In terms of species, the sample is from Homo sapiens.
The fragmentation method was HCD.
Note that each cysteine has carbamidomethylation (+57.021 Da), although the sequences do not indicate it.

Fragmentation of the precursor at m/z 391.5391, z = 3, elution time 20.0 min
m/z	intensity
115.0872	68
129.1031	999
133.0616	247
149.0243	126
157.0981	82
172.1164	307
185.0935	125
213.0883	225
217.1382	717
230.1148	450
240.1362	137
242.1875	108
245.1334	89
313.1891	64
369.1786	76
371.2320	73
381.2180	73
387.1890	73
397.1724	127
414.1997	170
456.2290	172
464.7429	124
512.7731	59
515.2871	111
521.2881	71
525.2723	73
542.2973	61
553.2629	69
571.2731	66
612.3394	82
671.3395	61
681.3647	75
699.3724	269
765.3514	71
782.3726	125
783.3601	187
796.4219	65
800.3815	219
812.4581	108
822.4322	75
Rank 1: MIKEEKPSPN
Confidence: 0.99
Competing matches: none close
PTMs: none; Monoisotopic mass: 1171.5907 Da; Error: +4.1 ppm; Source protein: Izumo sperm-egg fusion protein 1 (IZUMO1, Q8IYV9); Position in protein: 256-265; Taxon: Homo sapiens; Order not fixed by the main ion series: P7-S8
Assignments:
133.0616 y1
157.0981 PS-28 internal
185.0935 PS internal
213.0883 y2-17
217.1382 a2
230.1148 y2
242.1875 IK internal
245.1334 b2
313.1891 KPS internal
369.1786 KEE-18 internal
371.2320 IKE internal
387.1890 KEE internal
397.1724 y4-17
414.1997 y4
456.2290 y8-17(2+)
464.7429 y8(2+)
512.7731 y9-17(2+)
515.2871 KEEK internal
521.2881 y9(2+)
525.2723 y5-17
542.2973 y5
671.3395 y6
782.3726 y7-18
783.3601 y7-17
800.3815 y7